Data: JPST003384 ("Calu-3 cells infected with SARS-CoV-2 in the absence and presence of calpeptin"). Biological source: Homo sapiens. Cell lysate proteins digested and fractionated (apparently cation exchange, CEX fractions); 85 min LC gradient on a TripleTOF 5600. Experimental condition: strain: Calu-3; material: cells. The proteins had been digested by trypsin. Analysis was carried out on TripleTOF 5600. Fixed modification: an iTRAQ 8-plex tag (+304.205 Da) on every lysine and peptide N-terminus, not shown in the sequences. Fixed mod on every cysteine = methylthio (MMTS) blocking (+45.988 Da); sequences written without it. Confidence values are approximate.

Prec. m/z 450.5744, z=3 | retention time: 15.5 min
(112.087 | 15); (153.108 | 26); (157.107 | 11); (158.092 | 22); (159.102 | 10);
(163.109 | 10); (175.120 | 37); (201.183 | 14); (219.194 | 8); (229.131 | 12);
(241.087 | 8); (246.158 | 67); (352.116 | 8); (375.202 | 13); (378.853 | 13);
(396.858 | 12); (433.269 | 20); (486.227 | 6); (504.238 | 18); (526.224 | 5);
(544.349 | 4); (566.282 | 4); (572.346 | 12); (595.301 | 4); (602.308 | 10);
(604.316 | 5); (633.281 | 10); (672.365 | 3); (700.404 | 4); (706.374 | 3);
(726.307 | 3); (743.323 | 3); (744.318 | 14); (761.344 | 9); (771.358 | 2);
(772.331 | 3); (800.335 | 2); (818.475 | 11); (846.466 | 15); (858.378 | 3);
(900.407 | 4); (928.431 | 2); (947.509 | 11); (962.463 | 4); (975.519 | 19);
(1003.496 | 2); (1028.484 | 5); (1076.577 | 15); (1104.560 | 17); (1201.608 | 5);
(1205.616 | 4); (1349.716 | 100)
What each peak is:
175.12	y1 +R
246.16	y2 +A
375.20	y3 +E
504.24	y4 +E
633.28	y5 +E
761.34	y6 +Q
433.27	b1 +Q
846.47	b4 +RQE
975.52	b5 +E
1104.56	b6 +E
157.11	y1-H2O
158.09	y1-NH3
229.13	y2-NH3
486.23	y4-H2O
743.32	y6-H2O
744.32	y6-NH3
900.41	y7-NH3
572.35	b2-NH3
700.40	b3-NH3
818.48	a4
1349.72	parent
112.09	immonium R-NH3
Putative IDs:
1) QRQEEEAR [almost certain]
PTMs: only the fixed ones
Precursor mass error: +0.9 ppm
Bond coverage: 7 of 7
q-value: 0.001
Neutral mass: 1348.701 Da
Order not shown by the fragments: none